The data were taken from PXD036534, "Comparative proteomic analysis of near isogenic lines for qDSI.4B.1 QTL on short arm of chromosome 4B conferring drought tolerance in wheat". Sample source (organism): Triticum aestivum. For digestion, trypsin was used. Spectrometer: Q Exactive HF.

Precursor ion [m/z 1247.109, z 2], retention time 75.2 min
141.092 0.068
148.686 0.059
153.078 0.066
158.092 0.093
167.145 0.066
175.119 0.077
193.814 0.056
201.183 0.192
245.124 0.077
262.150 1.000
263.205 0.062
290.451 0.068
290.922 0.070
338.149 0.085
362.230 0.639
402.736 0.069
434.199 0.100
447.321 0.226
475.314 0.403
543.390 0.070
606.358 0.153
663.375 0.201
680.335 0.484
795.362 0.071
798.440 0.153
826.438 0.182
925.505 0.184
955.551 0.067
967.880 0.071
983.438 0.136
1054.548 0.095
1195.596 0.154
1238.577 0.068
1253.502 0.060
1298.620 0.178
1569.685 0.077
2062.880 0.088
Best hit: [iTRAQ8plex]-GIMGYVEEDLVSTDFVGDSR (confidence 99%)
Formula: C101[13C]7H169N26[15N]O38S
Peak labels:
- y(1)+, 175.119
- y(2)+, 262.150
- y(4)+, 434.199
- y(6)+, 680.335
- y(7)+, 795.362
- y(9)+, 983.438
- y(11)+, 1195.596
- b(1)+, 362.230
- b(2)+, 475.314
- b(3)+, 606.358
- b(4)+, 663.375
- b(5)+, 826.438
- b(6)+, 925.505
- b(7)+, 1054.548
- b(9)+, 1298.620
- y(1)-NH3+, 158.092
- y(2)-NH3+, 245.124
- a(2)+, 447.321
- p-NH3++, 1238.577